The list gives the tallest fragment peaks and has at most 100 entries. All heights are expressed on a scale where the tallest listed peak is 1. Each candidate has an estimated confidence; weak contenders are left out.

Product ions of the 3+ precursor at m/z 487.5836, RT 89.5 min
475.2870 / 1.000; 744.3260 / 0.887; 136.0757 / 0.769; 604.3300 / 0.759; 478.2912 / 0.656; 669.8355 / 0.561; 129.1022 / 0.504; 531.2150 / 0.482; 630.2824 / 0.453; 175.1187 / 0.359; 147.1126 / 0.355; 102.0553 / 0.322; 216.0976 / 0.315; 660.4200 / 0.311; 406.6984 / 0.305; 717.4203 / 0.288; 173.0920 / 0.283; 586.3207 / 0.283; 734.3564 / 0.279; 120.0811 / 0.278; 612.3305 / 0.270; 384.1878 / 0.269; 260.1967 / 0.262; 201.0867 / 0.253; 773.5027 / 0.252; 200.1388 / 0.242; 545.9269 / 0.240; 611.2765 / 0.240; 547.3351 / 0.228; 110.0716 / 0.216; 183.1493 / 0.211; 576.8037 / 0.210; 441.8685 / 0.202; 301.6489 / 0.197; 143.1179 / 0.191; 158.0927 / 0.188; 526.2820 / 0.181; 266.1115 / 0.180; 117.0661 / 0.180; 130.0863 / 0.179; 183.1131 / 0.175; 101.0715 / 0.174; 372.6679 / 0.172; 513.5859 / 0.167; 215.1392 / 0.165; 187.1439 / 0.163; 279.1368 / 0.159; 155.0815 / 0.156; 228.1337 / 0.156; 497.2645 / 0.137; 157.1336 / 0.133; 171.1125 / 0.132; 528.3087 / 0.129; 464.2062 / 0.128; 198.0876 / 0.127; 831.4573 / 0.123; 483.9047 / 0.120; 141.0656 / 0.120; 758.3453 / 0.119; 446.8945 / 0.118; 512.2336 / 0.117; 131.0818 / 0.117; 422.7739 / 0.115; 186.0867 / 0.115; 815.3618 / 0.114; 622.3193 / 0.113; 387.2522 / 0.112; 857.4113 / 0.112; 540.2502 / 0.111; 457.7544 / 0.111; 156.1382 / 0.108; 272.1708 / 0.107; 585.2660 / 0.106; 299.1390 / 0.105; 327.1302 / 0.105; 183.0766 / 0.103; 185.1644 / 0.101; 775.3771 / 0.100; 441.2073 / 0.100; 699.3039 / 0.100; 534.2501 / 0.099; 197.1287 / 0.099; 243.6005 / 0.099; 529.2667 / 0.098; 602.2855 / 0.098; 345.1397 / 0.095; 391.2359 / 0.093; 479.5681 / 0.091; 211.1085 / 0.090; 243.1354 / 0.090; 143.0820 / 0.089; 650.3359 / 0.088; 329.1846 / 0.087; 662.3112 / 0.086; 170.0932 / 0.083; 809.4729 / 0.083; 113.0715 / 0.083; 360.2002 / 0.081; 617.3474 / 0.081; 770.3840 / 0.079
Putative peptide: [Carbamidomethyl]-SDRDVNLESQLK [leaning]
Assigned peaks:
101.0715	imm(Q)
102.0553	imm(E)
117.0661	a1
129.1022	y1-18
130.0863	y1-17
147.1126	y1
260.1967	y2
266.1115	b4^2
327.1302	int. ESQ-18
329.1846	int. SQL
345.1397	int. ESQ
372.6679	b6^2
475.2870	y4
531.2150	b4
586.3207	y5-18
602.2855	a5
604.3300	y5
630.2824	b5
650.3359	y11-17^2
717.4203	y6
744.3260	b6
831.4573	y7
857.4113	b7

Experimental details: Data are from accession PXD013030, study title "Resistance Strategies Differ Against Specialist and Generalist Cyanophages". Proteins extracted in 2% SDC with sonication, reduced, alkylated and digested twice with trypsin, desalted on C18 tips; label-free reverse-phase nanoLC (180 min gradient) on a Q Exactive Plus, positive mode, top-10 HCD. Sample details: organism: Synechococcus; treatment: uninfected. Peptides were generated by digestion with trypsin. Fragmented using HCD.